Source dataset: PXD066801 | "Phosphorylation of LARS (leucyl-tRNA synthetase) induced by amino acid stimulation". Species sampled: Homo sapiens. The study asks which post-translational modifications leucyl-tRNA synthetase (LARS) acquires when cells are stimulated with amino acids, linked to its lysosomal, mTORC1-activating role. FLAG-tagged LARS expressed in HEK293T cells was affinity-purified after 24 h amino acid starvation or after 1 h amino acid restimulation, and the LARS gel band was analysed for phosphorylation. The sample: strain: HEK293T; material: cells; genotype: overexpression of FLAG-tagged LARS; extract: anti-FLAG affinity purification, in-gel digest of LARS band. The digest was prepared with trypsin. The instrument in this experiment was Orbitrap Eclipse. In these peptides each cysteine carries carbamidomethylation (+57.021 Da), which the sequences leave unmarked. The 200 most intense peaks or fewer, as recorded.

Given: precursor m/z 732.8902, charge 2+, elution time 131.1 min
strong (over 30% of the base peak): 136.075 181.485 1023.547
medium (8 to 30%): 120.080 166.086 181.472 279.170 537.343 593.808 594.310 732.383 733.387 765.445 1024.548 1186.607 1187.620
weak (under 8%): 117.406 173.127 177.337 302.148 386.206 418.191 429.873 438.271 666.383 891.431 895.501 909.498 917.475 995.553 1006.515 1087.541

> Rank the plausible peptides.
#1 VPVLQLDSGNYLF [near certain]

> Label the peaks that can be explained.
136.075: Imm-Y
1023.547: b10
1186.607: b11
1024.548: b10 iso1
1187.620: b11 iso1
120.080: Imm-F
765.445: b7
279.170: y2
166.086: y1
537.343: b5
995.553: a10
909.498: b9
666.383: int(PVLQLD)
1006.515: b10-NH3
438.271: int(PVLQ)